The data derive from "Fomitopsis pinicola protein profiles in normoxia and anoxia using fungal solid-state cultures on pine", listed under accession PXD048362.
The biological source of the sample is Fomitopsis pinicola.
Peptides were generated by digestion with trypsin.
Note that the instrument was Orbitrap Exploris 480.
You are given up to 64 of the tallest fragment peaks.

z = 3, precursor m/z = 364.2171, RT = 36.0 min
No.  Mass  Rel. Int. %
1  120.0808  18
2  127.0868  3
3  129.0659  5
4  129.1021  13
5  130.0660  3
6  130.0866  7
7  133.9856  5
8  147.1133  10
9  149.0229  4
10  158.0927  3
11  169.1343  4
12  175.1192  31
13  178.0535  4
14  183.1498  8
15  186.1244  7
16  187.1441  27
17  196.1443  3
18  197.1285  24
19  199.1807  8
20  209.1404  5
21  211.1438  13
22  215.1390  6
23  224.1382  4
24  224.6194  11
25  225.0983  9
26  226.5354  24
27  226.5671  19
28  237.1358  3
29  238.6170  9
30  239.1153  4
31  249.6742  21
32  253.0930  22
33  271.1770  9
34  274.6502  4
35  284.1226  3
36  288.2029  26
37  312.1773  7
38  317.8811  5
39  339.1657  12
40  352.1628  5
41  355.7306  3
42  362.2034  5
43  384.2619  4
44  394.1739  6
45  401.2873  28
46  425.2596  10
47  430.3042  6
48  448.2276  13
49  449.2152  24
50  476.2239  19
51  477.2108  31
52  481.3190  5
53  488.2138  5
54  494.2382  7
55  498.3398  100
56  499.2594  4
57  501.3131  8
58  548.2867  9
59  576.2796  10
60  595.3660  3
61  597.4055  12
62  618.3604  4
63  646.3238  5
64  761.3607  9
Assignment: QIDHVPLIR - secure
PTMs: none
Formula: C49H83N15O13
Monoisotopic mass: 1089.6295 Da
Precursor error: -0.0 ppm
Matched intensity: 60%
Bonds covered: 5 of 8
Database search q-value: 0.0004
Protein match: Clathrin heavy chain (FOMPIDRAFT_98027, S8FRR9)
Location: 1447-1455
Measured neutral mass: 1089.629 Da
Fragment annotation:
- 175.1192: y1
- 288.2029: y2
- 401.2873: y3
- 498.3398: y4
- 249.6742: y4++
- 597.4055: y5
- 494.2382: b4
- 158.0927: y1-NH3
- 271.1770: y2-NH3
- 384.2619: y3-NH3
- 224.1382: b2-H2O
- 339.1657: b3-H2O
- 476.2239: b4-H2O
- 477.2108: b4-NH3
- 238.6170: b4-H2O++
- 576.2796: b5-NH3
- 169.1343: int(VP-CO)
- 183.1498: int(PL-CO)
- 197.1285: int(VP)
- 209.1404: int(HV-CO)
- 211.1438: int(PL)
- 225.0983: int(DH-CO)
- 237.1358: int(HV)
- 253.0930: int(DH)
- 352.1628: int(DHV)
- 449.2152: int(DHVP)